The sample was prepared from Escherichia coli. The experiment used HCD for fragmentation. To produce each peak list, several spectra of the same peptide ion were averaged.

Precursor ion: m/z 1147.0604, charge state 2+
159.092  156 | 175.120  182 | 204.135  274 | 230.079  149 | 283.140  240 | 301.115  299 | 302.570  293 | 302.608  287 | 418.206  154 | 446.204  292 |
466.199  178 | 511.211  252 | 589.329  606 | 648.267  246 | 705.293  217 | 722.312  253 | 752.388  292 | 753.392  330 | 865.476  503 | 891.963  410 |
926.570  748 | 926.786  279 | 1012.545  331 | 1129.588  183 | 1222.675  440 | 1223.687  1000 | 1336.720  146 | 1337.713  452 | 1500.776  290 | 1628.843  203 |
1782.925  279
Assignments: [(204.135, "y2"), (589.329, "y7"), (752.388, "y8"), (865.476, "y9"), (1012.545, "y10"), (1222.675, "y12"), (1337.713, "y13"), (1500.776, "y14"), (1628.843, "y16"), (1782.925, "y18"), (891.963, "y18++"), (511.211, "b5"), (722.312, "b8"), (648.267, "b7-NH3"), (705.293, "b8-NH3"), (230.079, "int(DN)"), (283.140, "int(PGGA)"), (301.115, "int(ADN)"), (446.204, "int(PGGAY)")]
ID: Q(pyro)VADNPGGAYN(deam)PLFLYGGTGLGK 99%
Modified residues: cyclisation to pyroglutamate on Q1 and deamidation on N11
Theoretical neutral mass: 2292.1063 Da
Intensity explained: 61%
Protein match: Chromosomal replication initiator protein DnaA (dnaA, P03004)